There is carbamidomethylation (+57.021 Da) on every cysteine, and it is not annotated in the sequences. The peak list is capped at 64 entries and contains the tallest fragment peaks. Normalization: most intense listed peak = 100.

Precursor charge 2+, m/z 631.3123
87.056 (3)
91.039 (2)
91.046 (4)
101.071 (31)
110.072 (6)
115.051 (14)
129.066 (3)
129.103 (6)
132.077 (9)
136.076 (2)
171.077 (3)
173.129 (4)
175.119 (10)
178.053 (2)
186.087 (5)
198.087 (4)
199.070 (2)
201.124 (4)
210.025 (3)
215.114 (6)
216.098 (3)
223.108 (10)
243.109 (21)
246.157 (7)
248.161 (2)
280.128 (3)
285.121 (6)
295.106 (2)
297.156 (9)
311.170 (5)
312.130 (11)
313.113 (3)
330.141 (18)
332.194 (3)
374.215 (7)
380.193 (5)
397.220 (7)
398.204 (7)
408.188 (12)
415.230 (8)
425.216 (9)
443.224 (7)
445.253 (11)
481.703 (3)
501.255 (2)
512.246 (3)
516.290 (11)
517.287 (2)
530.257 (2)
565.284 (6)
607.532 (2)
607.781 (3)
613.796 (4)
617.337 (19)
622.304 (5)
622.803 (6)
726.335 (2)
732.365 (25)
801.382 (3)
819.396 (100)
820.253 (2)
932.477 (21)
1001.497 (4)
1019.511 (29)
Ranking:
1. GGQSLSDTAAQAR, 0.99
Modifications: none; Calculated mass: 1260.6058 Da; Explained intensity: 76%; Cleavages seen: 11 of 12; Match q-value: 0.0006; Protein match: Uncharacterized protein (WBGene00104803, A0A8R1UCN9); Observed mass: 1260.610 Da
Annotation: 87.056 a2 | 101.071 Imm-Q | 115.051 b2 | 173.129 int SL-CO | 175.119 y1 | 186.087 int GQ | 198.087 int QS-H2O | 201.124 int SL | 215.114 a3 | 216.098 int QS | 243.109 b3 | 246.157 y2 | 312.130 b4-H2O | 313.113 b4-NH3 | 330.141 b4 | 374.215 y3 | 415.230 a5 | 425.216 b5-H2O | 443.224 b5 | 445.253 y4 | 501.255 y10-H2O(2+) | 512.246 b6-H2O | 516.290 y5 | 530.257 b6 | 565.284 y11-H2O(2+) | 617.337 y6 | 622.304 p-H2O(2+) | 622.803 p-NH3(2+) | 732.365 y7 | 801.382 y8-H2O | 819.396 y8 | 932.477 y9 | 1001.497 y10-H2O | 1019.511 y10

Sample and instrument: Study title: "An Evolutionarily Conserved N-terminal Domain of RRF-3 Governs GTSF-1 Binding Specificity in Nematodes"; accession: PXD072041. The study's record names Caenorhabditis briggsae and Pristionchus pacificus. Conditions of this sample: material: whole animals (gravid adults); genotype: wild type; treatment: IgG control (rabbit IgG); time: adult; extract: immunoprecipitation. The enzyme used for digestion was trypsin. Mass spectrometer: Q Exactive Plus. Fragmentation method: HCD.